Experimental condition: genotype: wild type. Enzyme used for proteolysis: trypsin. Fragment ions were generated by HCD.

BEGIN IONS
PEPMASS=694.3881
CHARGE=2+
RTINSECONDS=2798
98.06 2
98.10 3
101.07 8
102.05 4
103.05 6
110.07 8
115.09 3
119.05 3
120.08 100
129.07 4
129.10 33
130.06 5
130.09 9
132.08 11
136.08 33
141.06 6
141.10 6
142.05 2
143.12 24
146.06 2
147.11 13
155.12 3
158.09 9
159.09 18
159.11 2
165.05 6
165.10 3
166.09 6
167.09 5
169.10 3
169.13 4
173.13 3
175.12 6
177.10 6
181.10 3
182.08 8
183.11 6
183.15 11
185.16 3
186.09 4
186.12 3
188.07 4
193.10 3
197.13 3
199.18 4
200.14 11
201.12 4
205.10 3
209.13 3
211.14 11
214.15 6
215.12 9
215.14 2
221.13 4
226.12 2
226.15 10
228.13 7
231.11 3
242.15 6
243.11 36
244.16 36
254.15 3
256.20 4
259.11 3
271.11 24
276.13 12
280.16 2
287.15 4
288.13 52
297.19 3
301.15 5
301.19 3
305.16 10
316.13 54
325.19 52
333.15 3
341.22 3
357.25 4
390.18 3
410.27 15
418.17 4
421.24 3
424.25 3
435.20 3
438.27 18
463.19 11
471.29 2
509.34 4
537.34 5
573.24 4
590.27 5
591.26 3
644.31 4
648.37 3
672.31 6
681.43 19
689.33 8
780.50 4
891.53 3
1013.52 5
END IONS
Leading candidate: [Carbamidomethyl]-QFFQVPLNIPK
Match confidence: 30%
Close rivals: -
Ion assignments: 120.08: immonium F, 316.13: b2-17, 325.19: internal-QVP, 244.16: y2, 129.10: y1-18, 681.43: y6, 438.27: internal-QVPL, 147.11: y1, 463.19: b3-17, 305.16: a2, 226.15: y2-18, 158.09: a1, 130.09: y1-17, 689.33: b5-18, 101.07: immonium Q, 590.27: b4-18, 1013.52: b8-18, 780.50: y7, 357.25: y3, 186.09: b1, 424.25: internal-VPLN, 333.15: b2, 341.22: y6^2, 891.53: y8-17, 591.26: b4-17, 471.29: y4